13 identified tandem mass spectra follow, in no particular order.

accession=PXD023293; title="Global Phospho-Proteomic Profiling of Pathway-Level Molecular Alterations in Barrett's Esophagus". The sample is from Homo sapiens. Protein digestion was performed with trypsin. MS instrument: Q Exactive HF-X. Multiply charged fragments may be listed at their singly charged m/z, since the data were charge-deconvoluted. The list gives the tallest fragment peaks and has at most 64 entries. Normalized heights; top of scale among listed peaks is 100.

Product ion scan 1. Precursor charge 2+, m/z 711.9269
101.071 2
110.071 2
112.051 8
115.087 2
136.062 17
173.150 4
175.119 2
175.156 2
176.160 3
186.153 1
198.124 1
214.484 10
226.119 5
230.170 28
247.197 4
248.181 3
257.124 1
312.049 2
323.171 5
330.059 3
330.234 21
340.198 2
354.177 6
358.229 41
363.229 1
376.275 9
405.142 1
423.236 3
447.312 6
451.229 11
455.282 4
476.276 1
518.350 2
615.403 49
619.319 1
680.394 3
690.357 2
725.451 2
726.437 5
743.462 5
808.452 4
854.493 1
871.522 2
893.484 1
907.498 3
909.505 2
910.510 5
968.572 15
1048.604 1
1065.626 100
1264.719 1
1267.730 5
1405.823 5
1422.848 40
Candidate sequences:
* [+229.1629]-QPPQQPAAK[+229.1629], very strong, 99%
Molecular formula: C58[13C]8H109N15[15N]2O17 | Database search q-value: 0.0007 | Taxon: Homo sapiens
Peak assignments:
m/z 1065.63: y8
m/z 615.40: y4
m/z 358.23: b1
m/z 1422.85: precursor
m/z 230.17: intact tag
m/z 330.23: a1
m/z 968.57: y7
m/z 451.23: PPQQ internal
m/z 376.28: y1
m/z 354.18: PQQ internal
m/z 447.31: y2
m/z 743.46: y5
m/z 226.12: PQ internal
m/z 726.44: y5-NH3
m/z 323.17: PPQ internal
m/z 455.28: b2
m/z 808.45: b5
m/z 680.39: b4
m/z 518.35: y3
m/z 871.52: y6
m/z 101.07: Q immonium
m/z 854.49: y6-NH3
m/z 476.28: y7-NH3^2
m/z 619.32: PPQQPA internal
m/z 198.12: PQ-CO internal
m/z 257.12: QQ internal
m/z 1048.60: y8-NH3

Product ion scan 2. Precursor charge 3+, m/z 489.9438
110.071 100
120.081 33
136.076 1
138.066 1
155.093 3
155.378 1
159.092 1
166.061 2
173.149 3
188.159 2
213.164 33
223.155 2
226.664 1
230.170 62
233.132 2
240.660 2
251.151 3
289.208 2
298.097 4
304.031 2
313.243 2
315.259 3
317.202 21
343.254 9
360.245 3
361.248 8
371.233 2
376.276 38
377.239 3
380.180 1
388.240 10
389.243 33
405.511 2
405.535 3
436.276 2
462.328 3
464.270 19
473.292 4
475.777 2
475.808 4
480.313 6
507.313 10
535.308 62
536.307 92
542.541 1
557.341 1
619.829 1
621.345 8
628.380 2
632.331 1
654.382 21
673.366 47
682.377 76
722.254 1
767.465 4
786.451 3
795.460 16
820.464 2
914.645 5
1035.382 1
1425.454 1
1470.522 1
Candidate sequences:
* [+229.1629]-SFAFLHC[+57.0215]K[+229.1629], very strong, 99%
Molecular formula: C63[13C]8H108N14[15N]2O15S | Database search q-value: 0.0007 | Taxon: Homo sapiens
Peak assignments:
m/z 110.07: H immonium
m/z 536.31: y2
m/z 682.38: b4
m/z 230.17: intact tag
m/z 535.31: b3
m/z 673.37: y3
m/z 376.28: y1
m/z 120.08: F immonium
m/z 317.20: b1
m/z 654.38: a4
m/z 464.27: b2
m/z 795.46: b5
m/z 507.31: a3
m/z 767.47: a5
m/z 298.10: HC[+57.0215] internal
m/z 786.45: y4
m/z 251.15: LH internal
m/z 436.28: a2
m/z 223.16: LH-CO internal
m/z 289.21: a1

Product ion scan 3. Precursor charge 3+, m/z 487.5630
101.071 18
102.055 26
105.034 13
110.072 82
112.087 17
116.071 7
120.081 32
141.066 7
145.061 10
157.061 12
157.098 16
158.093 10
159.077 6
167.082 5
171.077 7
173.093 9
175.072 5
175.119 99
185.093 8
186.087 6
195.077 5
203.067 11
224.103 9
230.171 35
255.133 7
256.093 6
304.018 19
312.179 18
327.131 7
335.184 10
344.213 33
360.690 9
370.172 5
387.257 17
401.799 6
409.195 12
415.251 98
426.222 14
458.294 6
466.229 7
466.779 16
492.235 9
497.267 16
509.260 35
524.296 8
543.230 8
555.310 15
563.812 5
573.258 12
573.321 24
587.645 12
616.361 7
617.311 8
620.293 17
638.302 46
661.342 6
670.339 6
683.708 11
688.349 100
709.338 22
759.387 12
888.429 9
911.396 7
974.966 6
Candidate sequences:
* [+229.1629]-NAASDAEM[+15.9949]NHR, very strong, 99%
Molecular formula: C54[13C]4H94N19[15N]O22S | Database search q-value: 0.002 | Taxon: Homo sapiens
Peak assignments:
m/z 688.35: b5
m/z 175.12: y1
m/z 415.25: b2
m/z 110.07: H immonium
m/z 638.30: y5-CH4SO
m/z 509.26: y4-CH4SO
m/z 230.17: intact tag
m/z 344.21: b1
m/z 102.06: E immonium
m/z 573.32: b4
m/z 709.34: y6-CH4SO
m/z 312.18: y2
m/z 387.26: a2
m/z 112.09: R-NH3 immonium
m/z 555.31: b4-H2O
m/z 426.22: y3
m/z 573.26: y4
m/z 409.20: y3-NH3
m/z 759.39: b6
m/z 203.07: SD internal
m/z 158.09: y1-NH3
m/z 888.43: b7
m/z 911.40: y8-CH4SO
m/z 141.07: AS-H2O internal
m/z 466.23: precursor-CH4SO^3
m/z 159.08: AS internal
m/z 670.34: b5-H2O
m/z 458.29: a3
m/z 175.07: SD-CO internal

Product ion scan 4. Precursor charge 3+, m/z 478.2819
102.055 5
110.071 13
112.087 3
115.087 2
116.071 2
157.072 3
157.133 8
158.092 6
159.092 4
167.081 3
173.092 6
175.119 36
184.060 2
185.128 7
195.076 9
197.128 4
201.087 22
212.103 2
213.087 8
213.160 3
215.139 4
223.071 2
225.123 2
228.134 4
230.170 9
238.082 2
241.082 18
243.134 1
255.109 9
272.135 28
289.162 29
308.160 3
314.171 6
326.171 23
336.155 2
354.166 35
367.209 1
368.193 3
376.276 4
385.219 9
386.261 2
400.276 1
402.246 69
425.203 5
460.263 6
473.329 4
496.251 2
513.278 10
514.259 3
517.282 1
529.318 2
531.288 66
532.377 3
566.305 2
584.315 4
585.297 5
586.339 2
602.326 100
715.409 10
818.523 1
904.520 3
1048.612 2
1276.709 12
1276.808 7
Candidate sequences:
* [+229.1629]-GLEGWEK[+229.1629]R, strong, 90%
Molecular formula: C59[13C]8H107N15[15N]2O17 | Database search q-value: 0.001 | Taxon: Homo sapiens
Peak assignments:
m/z 175.12: y1
m/z 230.17: intact tag
m/z 158.09: y1-NH3
m/z 102.06: E immonium
m/z 159.09: W immonium
m/z 112.09: R-NH3 immonium
m/z 532.38: y2
m/z 904.52: y5
m/z 586.34: b4
m/z 529.32: b3
m/z 400.28: b2
m/z 517.28: y6^2

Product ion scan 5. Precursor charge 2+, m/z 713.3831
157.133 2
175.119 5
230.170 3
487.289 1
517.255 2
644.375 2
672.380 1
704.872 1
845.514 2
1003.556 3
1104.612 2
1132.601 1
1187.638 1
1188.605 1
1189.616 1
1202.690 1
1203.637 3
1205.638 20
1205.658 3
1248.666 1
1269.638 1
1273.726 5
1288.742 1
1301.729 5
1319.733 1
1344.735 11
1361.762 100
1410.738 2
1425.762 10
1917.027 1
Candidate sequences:
* [+229.1629]-EK[+229.1629]EQMM[+15.9949]R, strong, 85%
Molecular formula: C53[13C]8H106N14[15N]2O18S2 | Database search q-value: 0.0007 | Taxon: Homo sapiens
Peak assignments:
m/z 1425.76: precursor
m/z 175.12: y1
m/z 230.17: intact tag
m/z 1003.56: y6-CH4SO
m/z 1104.61: b5
m/z 517.26: y4-CH4SO
m/z 845.51: b3
m/z 487.29: b4^2
m/z 704.87: precursor-NH3^2

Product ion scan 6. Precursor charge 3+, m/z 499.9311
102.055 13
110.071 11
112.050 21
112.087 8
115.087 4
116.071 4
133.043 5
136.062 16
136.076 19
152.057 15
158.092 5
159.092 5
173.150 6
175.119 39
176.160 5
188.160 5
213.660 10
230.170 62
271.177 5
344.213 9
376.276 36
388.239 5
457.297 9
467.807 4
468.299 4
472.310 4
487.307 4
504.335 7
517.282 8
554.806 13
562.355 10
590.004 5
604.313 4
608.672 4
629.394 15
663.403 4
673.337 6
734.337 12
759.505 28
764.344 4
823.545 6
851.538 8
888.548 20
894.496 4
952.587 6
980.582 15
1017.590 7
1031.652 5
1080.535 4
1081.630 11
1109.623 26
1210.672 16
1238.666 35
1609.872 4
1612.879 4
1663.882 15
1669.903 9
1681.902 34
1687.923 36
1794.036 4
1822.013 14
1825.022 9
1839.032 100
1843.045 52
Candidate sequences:
* [+229.1629]-SAESC[+57.0215]ATWK[+229.1629], strong, 90%
Molecular formula: C59[13C]8H106N14[15N]2O20S | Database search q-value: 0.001 | Taxon: Homo sapiens
Peak assignments:
m/z 230.17: intact tag
m/z 376.28: y1
m/z 102.06: E immonium
m/z 562.36: y2
m/z 517.28: b3
m/z 133.04: C(cam) immonium
m/z 159.09: W immonium
m/z 388.24: b2
m/z 663.40: y3
m/z 604.31: b4
m/z 764.34: b5

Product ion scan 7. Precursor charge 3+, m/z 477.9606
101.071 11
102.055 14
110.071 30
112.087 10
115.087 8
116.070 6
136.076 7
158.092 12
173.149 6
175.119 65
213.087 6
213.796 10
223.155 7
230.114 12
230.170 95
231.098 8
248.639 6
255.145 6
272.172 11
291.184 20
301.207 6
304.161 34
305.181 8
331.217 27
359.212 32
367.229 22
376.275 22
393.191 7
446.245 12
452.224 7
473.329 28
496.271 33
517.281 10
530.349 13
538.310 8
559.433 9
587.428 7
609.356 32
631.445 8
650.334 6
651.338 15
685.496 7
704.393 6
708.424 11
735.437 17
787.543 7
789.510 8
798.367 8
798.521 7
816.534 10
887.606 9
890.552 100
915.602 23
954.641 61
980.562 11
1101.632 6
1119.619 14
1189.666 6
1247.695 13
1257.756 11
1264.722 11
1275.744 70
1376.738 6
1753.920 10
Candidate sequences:
* [+229.1629]-K[+229.1629]VTQINDR, strong, 90%
Molecular formula: C56[13C]8H112N16[15N]2O18 | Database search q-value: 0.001 | Taxon: Homo sapiens
Peak assignments:
m/z 230.17: intact tag
m/z 175.12: y1
m/z 915.60: b4
m/z 158.09: y1-NH3
m/z 1257.76: b7
m/z 101.07: Q immonium
m/z 112.09: R-NH3 immonium
m/z 887.61: a4
m/z 559.43: a1
m/z 587.43: b1
m/z 787.54: b3

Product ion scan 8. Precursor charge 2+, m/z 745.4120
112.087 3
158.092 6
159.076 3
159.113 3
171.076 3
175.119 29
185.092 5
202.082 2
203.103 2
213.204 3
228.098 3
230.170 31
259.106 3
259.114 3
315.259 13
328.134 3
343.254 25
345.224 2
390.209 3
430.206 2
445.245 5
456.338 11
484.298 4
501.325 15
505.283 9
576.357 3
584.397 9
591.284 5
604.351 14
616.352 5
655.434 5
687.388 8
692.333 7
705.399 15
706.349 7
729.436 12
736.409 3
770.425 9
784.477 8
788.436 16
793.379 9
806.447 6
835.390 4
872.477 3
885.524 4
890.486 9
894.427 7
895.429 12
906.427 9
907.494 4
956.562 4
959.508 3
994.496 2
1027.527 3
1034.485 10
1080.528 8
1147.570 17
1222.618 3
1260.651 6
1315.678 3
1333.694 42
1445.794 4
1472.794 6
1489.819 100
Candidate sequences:
* [+229.1629]-LLQAETASNSAR, very strong, 99%
Molecular formula: C59[13C]4H109N18[15N]O22 | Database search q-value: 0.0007 | Taxon: Homo sapiens
Peak assignments:
m/z 1489.82: precursor
m/z 230.17: intact tag
m/z 175.12: y1
m/z 343.25: b1
m/z 1147.57: y11
m/z 315.26: a1
m/z 456.34: b2
m/z 1034.49: y10
m/z 906.43: y9
m/z 584.40: b3
m/z 784.48: b5
m/z 706.35: y7
m/z 158.09: y1-NH3
m/z 655.43: b4
m/z 885.52: b6
m/z 956.56: b7
m/z 835.39: y8
m/z 112.09: R-NH3 immonium
m/z 736.41: precursor-H2O^2
m/z 430.21: y4-NH3

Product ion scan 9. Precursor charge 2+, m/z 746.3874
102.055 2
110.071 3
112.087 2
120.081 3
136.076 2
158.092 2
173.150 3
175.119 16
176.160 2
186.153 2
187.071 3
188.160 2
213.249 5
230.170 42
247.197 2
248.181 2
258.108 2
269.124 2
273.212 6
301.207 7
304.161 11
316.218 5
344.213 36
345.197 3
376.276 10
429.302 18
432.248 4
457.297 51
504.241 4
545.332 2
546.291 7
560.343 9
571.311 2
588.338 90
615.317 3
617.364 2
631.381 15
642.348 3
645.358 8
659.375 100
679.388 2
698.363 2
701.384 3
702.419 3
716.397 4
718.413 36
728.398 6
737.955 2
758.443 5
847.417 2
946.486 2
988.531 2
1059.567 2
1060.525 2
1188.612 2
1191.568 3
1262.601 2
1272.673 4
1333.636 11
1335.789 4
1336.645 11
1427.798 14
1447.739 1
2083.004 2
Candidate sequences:
* [+229.1629]-AMNVLTEAEER, strong, 90%
Molecular formula: C59[13C]4H107N16[15N]O22S | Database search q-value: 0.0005 | Taxon: Homo sapiens
Peak assignments:
m/z 230.17: intact tag
m/z 175.12: y1
m/z 304.16: y2
m/z 645.36: b4
m/z 301.21: b1
m/z 546.29: b3
m/z 273.21: a1
m/z 758.44: b5
m/z 504.24: y4
m/z 432.25: b2
m/z 1191.57: y10
m/z 617.36: a4
m/z 158.09: y1-NH3
m/z 1060.53: y9
m/z 988.53: b7
m/z 1188.61: b9
m/z 847.42: y7
m/z 112.09: R-NH3 immonium
m/z 1059.57: b8
m/z 102.06: E immonium
m/z 946.49: y8

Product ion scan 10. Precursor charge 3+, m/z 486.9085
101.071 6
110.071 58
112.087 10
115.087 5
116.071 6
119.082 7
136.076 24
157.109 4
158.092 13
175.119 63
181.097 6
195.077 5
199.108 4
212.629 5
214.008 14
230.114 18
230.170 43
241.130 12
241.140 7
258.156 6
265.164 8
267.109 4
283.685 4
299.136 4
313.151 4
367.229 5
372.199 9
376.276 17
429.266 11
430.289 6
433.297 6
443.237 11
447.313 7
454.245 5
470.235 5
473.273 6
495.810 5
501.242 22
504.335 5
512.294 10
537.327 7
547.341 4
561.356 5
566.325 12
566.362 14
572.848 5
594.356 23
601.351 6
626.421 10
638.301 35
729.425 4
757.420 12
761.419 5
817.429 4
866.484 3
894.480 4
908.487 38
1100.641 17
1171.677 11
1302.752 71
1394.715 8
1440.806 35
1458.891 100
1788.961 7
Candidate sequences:
* [+229.1629]-HGGLYHENM[+15.9949]R, very strong, 99%
Molecular formula: C59[13C]4H96N19[15N]O18S | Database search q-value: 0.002 | Taxon: Homo sapiens
Peak assignments:
m/z 175.12: y1
m/z 110.07: H immonium
m/z 230.17: intact tag
m/z 638.30: y5-CH4SO
m/z 136.08: Y immonium
m/z 594.36: b4
m/z 501.24: y4-CH4SO
m/z 566.36: a4
m/z 158.09: y1-NH3
m/z 757.42: b5
m/z 112.09: R-NH3 immonium
m/z 372.20: y3-CH4SO
m/z 241.14: b3^2
m/z 258.16: y2-CH4SO
m/z 212.63: b2^2
m/z 367.23: b1
m/z 729.43: a5
m/z 157.11: y1-H2O
m/z 894.48: b6
m/z 866.48: a6

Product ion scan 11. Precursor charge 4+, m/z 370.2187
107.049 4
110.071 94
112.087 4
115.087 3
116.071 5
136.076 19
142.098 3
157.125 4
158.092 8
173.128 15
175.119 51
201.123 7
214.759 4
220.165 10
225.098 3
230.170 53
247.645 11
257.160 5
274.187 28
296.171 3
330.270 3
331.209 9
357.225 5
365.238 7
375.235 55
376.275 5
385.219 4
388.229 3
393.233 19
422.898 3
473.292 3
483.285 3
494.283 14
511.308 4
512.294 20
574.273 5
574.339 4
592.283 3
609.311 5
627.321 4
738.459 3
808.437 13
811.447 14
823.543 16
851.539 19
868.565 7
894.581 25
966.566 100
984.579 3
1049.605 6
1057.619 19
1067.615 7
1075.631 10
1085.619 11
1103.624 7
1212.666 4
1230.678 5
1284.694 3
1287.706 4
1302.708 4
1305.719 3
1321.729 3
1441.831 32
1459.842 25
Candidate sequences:
* [+229.1629]-YTK[+229.1629]DHTVR, very strong, 99%
Molecular formula: C60[13C]8H110N16[15N]2O18 | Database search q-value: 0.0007 | Taxon: Homo sapiens
Peak assignments:
m/z 966.57: b4
m/z 110.07: H immonium
m/z 375.24: y3
m/z 230.17: intact tag
m/z 175.12: y1
m/z 274.19: y2
m/z 512.29: y4
m/z 136.08: Y immonium
m/z 393.23: b1
m/z 851.54: b3
m/z 823.54: a3
m/z 173.13: TV-CO internal
m/z 494.28: b2
m/z 247.65: y4-H2O^2
m/z 1085.62: y7
m/z 1075.63: a5
m/z 158.09: y1-NH3
m/z 201.12: TV internal
m/z 365.24: a1
m/z 1067.62: y7-H2O
m/z 1103.62: b5
m/z 609.31: y5-H2O
m/z 357.23: y3-H2O
m/z 257.16: y2-NH3
m/z 112.09: R-NH3 immonium
m/z 574.34: TK[+229.1629]D internal
m/z 627.32: y5
m/z 473.29: K[+229.1629]D internal
m/z 984.58: y6

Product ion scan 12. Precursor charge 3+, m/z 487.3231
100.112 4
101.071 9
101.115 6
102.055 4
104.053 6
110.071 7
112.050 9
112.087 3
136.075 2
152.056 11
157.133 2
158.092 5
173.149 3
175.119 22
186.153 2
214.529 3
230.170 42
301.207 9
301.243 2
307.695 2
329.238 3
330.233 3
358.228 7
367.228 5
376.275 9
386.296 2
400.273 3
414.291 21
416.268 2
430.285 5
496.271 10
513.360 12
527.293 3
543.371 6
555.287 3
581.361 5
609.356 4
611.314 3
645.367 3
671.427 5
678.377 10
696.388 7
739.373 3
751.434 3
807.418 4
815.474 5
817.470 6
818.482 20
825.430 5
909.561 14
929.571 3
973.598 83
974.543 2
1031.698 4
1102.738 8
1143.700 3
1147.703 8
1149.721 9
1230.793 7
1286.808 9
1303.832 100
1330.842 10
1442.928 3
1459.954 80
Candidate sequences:
* [+229.1629]-QAGQIK[+229.1629]K[+229.1629], strong, 90%
Molecular formula: C57[13C]12H121N14[15N]3O16 | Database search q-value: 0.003 | Taxon: Homo sapiens
Peak assignments:
m/z 1459.95: precursor
m/z 230.17: intact tag
m/z 101.07: Q immonium
m/z 376.28: y1
m/z 1102.74: y6
m/z 358.23: b1
m/z 1031.70: y5
m/z 330.23: a1

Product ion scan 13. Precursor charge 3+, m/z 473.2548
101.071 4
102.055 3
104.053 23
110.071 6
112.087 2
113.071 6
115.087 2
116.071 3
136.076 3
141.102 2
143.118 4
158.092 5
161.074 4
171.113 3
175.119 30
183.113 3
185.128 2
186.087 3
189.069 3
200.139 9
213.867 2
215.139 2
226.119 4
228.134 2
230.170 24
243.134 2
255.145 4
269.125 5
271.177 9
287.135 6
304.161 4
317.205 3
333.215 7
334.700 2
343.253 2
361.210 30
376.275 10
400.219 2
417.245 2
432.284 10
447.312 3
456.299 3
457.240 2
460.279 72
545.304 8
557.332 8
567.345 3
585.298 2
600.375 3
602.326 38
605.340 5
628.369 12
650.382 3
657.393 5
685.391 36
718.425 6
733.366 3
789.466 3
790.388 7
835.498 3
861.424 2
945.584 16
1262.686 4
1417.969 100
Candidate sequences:
* [+229.1629]-MVPAGMGAGLER, very strong, 99%
Molecular formula: C57[13C]4H105N16[15N]O17S2 | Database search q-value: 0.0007 | Taxon: Homo sapiens
Peak assignments:
m/z 460.28: b2
m/z 602.33: y6
m/z 685.39: b5
m/z 175.12: y1
m/z 361.21: b1
m/z 230.17: intact tag
m/z 104.05: M immonium
m/z 628.37: b4
m/z 432.28: a2
m/z 557.33: b3
m/z 545.30: y5
m/z 790.39: y8
m/z 333.22: a1
m/z 287.14: y2-NH3
m/z 158.09: y1-NH3
m/z 657.39: a5
m/z 143.12: GL-CO internal
m/z 226.12: PAG internal
m/z 161.07: GM-CO internal
m/z 304.16: y2
m/z 171.11: GL internal
m/z 189.07: GM internal
m/z 733.37: y7
m/z 186.09: GAG internal
m/z 600.38: a4
m/z 102.06: E immonium
m/z 585.30: y6-NH3
m/z 861.42: y9
m/z 417.25: y3
m/z 112.09: R-NH3 immonium
m/z 457.24: y4-NH3
m/z 400.22: y3-NH3
m/z 243.13: LE internal
m/z 215.14: LE-CO internal